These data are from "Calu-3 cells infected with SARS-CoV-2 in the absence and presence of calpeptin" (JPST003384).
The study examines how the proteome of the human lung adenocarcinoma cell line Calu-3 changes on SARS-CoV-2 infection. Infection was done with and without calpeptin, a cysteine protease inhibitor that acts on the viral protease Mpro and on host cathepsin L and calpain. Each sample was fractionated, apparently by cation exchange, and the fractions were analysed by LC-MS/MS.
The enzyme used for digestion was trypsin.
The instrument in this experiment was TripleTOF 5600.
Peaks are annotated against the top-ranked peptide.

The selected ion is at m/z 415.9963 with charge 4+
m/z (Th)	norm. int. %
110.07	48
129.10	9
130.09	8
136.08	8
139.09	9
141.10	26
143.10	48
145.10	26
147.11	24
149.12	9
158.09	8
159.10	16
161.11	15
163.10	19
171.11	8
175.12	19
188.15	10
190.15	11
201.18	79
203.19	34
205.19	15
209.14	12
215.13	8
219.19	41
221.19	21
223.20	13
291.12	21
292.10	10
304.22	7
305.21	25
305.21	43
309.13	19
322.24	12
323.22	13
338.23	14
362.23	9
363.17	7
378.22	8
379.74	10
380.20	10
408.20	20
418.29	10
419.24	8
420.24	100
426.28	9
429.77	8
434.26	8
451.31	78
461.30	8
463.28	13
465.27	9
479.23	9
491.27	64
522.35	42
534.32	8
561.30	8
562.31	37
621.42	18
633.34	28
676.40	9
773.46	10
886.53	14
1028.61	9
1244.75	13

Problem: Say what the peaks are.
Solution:
Imm-H: 110.07
tag ion: 305.21
y4++: 379.74
internal-VGNH: 408.20
b1+: 420.24
y1+: 451.31
a2+: 463.28
y6++: 465.27
b2+: 491.27
y2+: 522.35
a3+: 534.32
b9-H2O++: 561.30
b3+: 562.31
y3+: 621.42
b4+: 633.34
y7+: 1028.61

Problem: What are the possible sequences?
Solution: (itraq8)-DAAAVGNHVAK(itraq8) - almost certain, 99%

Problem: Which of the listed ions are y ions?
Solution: y1, y2, y3, y4, y6 and y7.

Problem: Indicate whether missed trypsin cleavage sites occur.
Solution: No.